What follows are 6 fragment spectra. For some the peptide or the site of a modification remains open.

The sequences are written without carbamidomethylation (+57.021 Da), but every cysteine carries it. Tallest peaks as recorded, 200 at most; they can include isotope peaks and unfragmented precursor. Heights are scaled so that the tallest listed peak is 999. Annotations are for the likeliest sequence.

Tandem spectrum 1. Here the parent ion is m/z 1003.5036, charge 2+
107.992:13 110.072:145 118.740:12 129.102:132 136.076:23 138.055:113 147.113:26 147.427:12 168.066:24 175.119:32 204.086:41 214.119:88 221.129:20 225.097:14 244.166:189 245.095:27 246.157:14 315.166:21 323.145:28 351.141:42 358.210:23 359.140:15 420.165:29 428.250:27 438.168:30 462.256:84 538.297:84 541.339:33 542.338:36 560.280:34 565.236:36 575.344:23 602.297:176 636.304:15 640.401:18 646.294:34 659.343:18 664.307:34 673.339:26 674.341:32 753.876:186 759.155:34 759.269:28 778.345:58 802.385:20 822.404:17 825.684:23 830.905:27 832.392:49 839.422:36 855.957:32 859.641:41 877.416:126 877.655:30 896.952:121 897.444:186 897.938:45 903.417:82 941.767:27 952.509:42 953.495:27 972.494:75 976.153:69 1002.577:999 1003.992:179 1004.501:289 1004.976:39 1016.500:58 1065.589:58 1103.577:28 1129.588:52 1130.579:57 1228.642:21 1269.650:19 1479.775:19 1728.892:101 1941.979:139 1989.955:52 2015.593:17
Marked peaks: y1 = 147.113; y2 = 244.166; y3 = 358.210; y5 = 602.297; y6 = 673.339; y7 = 802.385; y8 = 903.417; y9 = 1016.500; y10 = 1129.588; y11 = 1228.642; y13 = 1479.775; y16++ = 896.952; b2 = 214.119; b6 = 664.307; b7 = 778.345; b8 = 877.416; b10 = 1103.577; y1-H2O = 129.102; y5-CH4SO = 538.297; y9-CH4SO = 952.509; y10-CH4SO = 1065.589; y15-H2O++ = 839.422; y16-CH4SO = 1728.892; b6-H2O = 646.294; b9-H2O = 972.494; int(PM[Oxidation]N) = 359.140; int(PESHN) = 565.236; H immonium = 110.072
Leading candidate: VNPESHNVLLTEAPM[Oxidation]NPK - firm
Molecular formula: C86H140N24O29S; Theoretical neutral mass: 2004.9939 Da; Stretches of unproven order: V1-N2, P3-S5, P14-M15

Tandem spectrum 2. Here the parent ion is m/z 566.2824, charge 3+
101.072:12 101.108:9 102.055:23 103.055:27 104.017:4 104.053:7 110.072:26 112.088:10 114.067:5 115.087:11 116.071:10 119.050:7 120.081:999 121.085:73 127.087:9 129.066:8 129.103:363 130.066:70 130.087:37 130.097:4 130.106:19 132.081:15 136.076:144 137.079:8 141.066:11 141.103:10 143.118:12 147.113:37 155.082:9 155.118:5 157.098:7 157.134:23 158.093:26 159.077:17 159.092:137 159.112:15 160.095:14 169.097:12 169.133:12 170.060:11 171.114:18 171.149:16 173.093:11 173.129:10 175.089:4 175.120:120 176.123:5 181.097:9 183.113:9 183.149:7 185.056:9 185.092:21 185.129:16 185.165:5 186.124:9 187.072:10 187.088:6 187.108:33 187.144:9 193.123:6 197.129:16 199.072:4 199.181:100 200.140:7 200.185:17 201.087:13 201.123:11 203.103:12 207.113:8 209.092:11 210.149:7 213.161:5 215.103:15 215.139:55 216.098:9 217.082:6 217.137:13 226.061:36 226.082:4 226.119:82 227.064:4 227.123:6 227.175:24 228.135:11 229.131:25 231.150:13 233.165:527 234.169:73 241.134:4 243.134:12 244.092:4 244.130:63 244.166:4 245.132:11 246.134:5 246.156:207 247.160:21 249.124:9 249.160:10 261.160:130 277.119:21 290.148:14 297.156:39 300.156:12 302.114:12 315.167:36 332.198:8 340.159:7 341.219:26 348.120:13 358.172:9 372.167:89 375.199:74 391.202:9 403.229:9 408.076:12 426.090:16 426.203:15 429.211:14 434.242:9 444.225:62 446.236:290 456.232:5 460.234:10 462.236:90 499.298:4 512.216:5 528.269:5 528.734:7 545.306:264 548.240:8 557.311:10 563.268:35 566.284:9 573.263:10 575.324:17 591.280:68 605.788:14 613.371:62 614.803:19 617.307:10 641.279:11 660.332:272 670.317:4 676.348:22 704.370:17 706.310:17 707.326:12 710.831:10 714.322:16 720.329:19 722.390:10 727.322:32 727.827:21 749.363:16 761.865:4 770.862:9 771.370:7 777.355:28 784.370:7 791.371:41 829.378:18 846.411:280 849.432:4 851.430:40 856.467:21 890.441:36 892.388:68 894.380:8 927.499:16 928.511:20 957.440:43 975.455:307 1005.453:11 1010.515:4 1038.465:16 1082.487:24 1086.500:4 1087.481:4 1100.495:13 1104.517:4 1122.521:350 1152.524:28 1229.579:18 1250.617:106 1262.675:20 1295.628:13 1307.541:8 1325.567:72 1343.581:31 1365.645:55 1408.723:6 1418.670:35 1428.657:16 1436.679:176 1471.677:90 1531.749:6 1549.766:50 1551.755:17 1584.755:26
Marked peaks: y1 = 175.120; y2 = 246.156; y3 = 375.199; y4 = 446.236; y5 = 545.306; y6 = 660.332; y7 = 846.411; y8 = 975.455; y9 = 1122.521; y10 = 1250.617; y11 = 1365.645; y12 = 1436.679; y13 = 1549.766; b2 = 261.160; b3 = 332.198; b5 = 575.324; b6 = 722.390; b7 = 851.430; b13++ = 761.865; y1-NH3 = 158.093; y2-NH3 = 229.131; y3-NH3 = 358.172; y7-NH3 = 829.378; y8-H2O = 957.440; y9-H2O = 1104.517; y12-H2O = 1418.670; y13-H2O = 1531.749; b4-H2O = 429.211; b5-H2O = 557.311; b10-H2O++ = 617.307; a2 = 233.165; p+++ = 566.284; int(VA-CO) = 143.118; int(LA-CO) = 157.134; int(AD-CO) = 159.077; int(VA) = 171.114; int(AE-CO) = 173.093; int(LA) = 185.129; int(AD) = 187.072; int(DV-CO) = 187.108; int(AE) = 201.087; int(DV) = 215.103; int(DK) = 244.130; int(FE-CO) = 249.124; int(FE) = 277.119; int(LAD) = 300.156; int(WD) = 302.114; int(ADK) = 315.167; int(ADKF) = 462.236; K immonium = 101.108; E immonium = 102.055; R-NH3 immonium = 112.088; F immonium = 120.081; W immonium = 159.092; F immonium iso1 = 121.085; W immonium iso1 = 160.095; y1 iso1 = 176.123; a2 iso1 = 234.169; int(DK) iso1 = 245.132; y2 iso1 = 247.160
Leading candidate: FLADKFEWDVAEAR - firm
Molecular formula: C79H113N19O23; Theoretical neutral mass: 1695.8257 Da; Stretches of unproven order: none

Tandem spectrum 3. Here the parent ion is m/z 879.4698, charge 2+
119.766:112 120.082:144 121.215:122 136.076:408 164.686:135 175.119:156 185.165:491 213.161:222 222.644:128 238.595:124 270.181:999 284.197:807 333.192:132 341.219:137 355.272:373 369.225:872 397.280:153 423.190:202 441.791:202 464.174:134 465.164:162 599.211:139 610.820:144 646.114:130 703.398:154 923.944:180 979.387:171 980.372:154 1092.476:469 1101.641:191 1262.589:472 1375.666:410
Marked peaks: y2 = 333.192; y8 = 979.387; y9 = 1092.476; y11 = 1262.589; y12 = 1375.666; b2 = 213.161; b3 = 270.181; a2 = 185.165; int(LGL) = 284.197; int(GLLG) = 341.219; int(LGLL) = 397.280
Leading candidate: VLGLLGLIDEGETDWK - good
Molecular formula: C80H128N18O26; Theoretical neutral mass: 1756.9247 Da; Stretches of unproven order: V1-L2, G6-L7, D9-D14, W15-K16

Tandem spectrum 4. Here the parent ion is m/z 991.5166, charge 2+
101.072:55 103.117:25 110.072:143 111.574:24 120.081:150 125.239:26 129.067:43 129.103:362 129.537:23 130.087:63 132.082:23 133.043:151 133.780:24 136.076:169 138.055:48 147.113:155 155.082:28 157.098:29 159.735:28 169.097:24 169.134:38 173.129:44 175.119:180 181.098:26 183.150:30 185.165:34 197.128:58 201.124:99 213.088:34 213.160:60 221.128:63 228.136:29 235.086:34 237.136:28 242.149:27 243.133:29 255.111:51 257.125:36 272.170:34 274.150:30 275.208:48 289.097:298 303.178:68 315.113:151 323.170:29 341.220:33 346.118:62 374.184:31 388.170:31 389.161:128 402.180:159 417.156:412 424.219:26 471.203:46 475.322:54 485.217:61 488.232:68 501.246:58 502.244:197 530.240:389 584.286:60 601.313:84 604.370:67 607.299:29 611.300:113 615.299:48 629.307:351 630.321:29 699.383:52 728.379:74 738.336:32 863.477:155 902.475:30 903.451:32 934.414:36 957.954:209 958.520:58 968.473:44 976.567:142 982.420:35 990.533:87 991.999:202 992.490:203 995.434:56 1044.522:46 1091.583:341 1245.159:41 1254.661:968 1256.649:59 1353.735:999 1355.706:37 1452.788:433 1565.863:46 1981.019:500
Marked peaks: y1 = 147.113; y2 = 275.208; y4 = 475.322; y5 = 604.370; y8 = 863.477; y9 = 976.567; y10 = 1091.583; y11 = 1254.661; y12 = 1353.735; y13 = 1452.788; y14 = 1565.863; b2 = 129.067; b3 = 289.097; b4 = 346.118; b5 = 417.156; b6 = 530.240; b7 = 629.307; b8 = 728.379; y1-H2O = 129.103; y1-NH3 = 130.087; b7-H2O = 611.300; a2 = 101.072; a5 = 389.161; a6 = 502.244; a7 = 601.313; int(SL-CO) = 173.129; int(LV-CO) = 185.165; int(SL) = 201.124; int(LV) = 213.160; int(GAL) = 242.149; int(GALV) = 341.220; int(CGAL) = 402.180; C(cam) immonium = 133.043; Y immonium = 136.076
Leading candidate: GACGALVVYDITSAESLKK - firm
Molecular formula: C86H144N22O29S; Theoretical neutral mass: 1981.0190 Da; Stretches of unproven order: G1-A2, T12-A14, S16-L17

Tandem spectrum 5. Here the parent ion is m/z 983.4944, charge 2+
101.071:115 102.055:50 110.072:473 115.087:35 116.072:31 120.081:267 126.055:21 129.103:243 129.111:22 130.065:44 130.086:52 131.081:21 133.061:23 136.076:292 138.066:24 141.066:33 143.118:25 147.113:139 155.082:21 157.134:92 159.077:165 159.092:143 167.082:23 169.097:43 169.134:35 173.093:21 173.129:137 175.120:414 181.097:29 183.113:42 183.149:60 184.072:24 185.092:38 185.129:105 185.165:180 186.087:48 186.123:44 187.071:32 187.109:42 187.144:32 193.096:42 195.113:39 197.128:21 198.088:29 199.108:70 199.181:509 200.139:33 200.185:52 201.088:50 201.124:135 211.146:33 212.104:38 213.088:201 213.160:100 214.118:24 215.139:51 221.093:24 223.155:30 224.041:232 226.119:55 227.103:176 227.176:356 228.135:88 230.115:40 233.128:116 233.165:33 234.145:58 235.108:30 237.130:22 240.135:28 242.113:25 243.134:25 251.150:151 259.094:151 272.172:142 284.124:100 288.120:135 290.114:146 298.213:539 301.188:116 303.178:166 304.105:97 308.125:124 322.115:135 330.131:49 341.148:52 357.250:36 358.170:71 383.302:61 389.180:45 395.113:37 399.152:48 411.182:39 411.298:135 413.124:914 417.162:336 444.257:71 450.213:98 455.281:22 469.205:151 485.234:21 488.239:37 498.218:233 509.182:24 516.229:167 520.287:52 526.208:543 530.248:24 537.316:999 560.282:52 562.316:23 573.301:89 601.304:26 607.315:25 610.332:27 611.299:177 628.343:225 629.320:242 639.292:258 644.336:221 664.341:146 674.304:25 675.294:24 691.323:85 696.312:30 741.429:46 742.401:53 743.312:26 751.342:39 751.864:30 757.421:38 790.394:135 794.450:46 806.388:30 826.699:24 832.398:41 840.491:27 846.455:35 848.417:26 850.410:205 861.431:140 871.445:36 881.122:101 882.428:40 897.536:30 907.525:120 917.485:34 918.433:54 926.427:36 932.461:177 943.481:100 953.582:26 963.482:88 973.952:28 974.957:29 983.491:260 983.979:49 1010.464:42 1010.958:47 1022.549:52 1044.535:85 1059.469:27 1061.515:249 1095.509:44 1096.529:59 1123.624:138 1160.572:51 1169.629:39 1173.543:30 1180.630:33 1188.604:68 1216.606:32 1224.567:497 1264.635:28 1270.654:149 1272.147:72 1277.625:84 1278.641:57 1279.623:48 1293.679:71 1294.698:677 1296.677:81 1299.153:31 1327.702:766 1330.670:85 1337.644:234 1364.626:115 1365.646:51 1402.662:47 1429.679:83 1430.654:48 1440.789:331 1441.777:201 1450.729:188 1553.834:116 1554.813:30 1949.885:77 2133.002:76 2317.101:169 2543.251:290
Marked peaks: y1 = 175.120; y2 = 272.172; y5 = 537.316; y8 = 794.450; y9 = 907.525; y10 = 1022.549; y11 = 1169.629; y13 = 1327.702; y14 = 1440.789; b3 = 413.124; b4 = 526.208; b5 = 639.292; b6 = 696.312; b9 = 1059.469; b13 = 1429.679; y5-NH3 = 520.287; y17-NH3++ = 917.485; b3-H2O = 395.113; b8-H2O = 926.427; a5 = 611.299; p++ = 983.491; int(CHL) = 411.182; H immonium = 110.072; F immonium = 120.081
Leading candidate: DCHLLGTFDLSGIPPAPR - firm
Molecular formula: C87H136N24O26S; Theoretical neutral mass: 1964.9778 Da; Stretches of unproven order: D1-H3, S11-I13, P14-A16
Another precursor seems to contribute: SAEEVLLYEAAVQEAESK, charge 2, m/z 983.49; its peaks: y1 = 147.113; b2 = 159.077; y2 = 234.145; b3 = 288.120; b4 = 417.162; b5 = 516.229; y6 = 691.323; b7 = 742.401; y7 = 790.394; y8 = 861.431; y10 = 1061.515; y11 = 1224.567

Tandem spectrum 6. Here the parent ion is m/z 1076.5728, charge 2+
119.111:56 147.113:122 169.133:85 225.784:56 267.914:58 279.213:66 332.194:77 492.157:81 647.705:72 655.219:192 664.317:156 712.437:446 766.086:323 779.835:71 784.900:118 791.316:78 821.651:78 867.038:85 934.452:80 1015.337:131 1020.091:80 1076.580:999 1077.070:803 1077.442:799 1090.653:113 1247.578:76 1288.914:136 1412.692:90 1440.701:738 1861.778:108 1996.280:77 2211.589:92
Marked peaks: y1 = 147.113; y3 = 332.194; y7 = 712.437; b12++ = 664.317; b13 = 1440.701; p++ = 1076.580
Leading candidate: GFERPSPVQEEAIPVALQGK - tentative

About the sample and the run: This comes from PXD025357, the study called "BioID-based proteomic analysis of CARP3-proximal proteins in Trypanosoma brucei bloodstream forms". Origin (species): Trypanosoma brucei. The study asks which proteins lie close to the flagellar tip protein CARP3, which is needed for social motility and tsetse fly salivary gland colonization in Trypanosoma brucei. Protein cleavage by trypsin. Analysis was carried out on Q Exactive. The peak lists were processed by MaxQuant, which moves fragments of known charge to their 1+ m/z.